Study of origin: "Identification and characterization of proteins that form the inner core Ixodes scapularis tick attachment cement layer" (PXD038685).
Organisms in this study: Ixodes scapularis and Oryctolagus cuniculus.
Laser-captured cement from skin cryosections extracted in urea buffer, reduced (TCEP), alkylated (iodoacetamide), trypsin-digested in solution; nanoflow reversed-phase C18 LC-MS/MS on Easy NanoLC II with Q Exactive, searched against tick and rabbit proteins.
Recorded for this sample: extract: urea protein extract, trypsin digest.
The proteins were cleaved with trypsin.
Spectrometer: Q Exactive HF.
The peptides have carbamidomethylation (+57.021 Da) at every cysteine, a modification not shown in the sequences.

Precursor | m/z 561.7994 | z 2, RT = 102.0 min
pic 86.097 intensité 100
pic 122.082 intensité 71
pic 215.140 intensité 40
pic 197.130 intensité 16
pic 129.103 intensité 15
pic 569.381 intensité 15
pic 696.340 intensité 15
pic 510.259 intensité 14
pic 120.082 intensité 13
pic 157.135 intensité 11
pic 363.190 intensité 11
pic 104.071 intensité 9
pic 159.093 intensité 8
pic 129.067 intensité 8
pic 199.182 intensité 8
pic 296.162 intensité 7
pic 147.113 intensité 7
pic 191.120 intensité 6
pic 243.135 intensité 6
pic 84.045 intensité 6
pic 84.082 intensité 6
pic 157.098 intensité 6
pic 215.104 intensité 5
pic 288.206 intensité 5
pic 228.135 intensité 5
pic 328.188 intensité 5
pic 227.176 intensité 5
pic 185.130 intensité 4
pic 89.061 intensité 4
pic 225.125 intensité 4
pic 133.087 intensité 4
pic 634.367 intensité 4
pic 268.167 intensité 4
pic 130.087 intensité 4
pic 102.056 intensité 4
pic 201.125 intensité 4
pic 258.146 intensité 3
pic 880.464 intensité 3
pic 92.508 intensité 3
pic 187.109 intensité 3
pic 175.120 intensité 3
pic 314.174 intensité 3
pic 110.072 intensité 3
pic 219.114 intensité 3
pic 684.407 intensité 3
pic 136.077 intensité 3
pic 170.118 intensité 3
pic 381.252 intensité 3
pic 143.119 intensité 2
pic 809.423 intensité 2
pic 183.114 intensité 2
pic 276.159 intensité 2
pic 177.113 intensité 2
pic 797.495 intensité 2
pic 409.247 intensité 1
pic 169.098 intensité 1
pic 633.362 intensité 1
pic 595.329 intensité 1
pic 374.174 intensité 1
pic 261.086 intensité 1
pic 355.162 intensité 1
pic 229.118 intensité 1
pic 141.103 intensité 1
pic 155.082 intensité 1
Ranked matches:
1. EIALWFSEK (99%)
Modifications: none; Monoisotopic mass: 1121.5757 Da; Cleavages seen: 7 of 8; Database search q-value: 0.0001
Matched peaks: 147.113 y1 +K, 276.159 y2 +E, 363.190 y3 +S, 510.259 y4 +F, 696.340 y5 +W, 809.423 y6 +L, 880.464 y7 +A, 243.135 b2 +EI, 314.174 b3 +A, 129.103 y1-H2O, 130.087 y1-NH3, 258.146 y2-H2O, 225.125 b2-H2O, 296.162 b3-H2O, 409.247 b4-H2O, 595.329 b5-H2O, 102.056 a1, 215.140 a2, 157.135 internal-IA-CO, 185.130 internal-IA, 84.045 imm(E-H2O), 84.082 imm(K-NH3), 86.097 imm(L/I), 120.082 imm(F), 159.093 imm(W)